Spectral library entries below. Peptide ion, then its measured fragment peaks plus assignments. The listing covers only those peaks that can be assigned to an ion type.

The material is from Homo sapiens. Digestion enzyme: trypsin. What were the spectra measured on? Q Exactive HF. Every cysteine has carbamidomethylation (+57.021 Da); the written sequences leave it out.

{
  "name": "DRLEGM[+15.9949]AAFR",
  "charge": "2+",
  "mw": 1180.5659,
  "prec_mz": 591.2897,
  "ms2": [[120.081,4.6,"immonium F"],[158.091,1.4,"y1-NH3"],[175.119,8.4,"y1"],[255.109,7.1,"b2-NH3"],[272.132,2.6,"b2"],[305.158,2.7,"y2-NH3"],[322.182,1.1,"y2"],[464.258,1.4,"y4"],[501.776,24.0,"y9-CH4SO++"],[514.256,2.8,"b4"],[533.774,6.2,"y9++"],[559.291,100.0,"precursor-CH4SO++"],[582.283,1.3,"precursor-H2O++"],[797.355,1.4,"y7"]]
}
How sure: near certain, 99%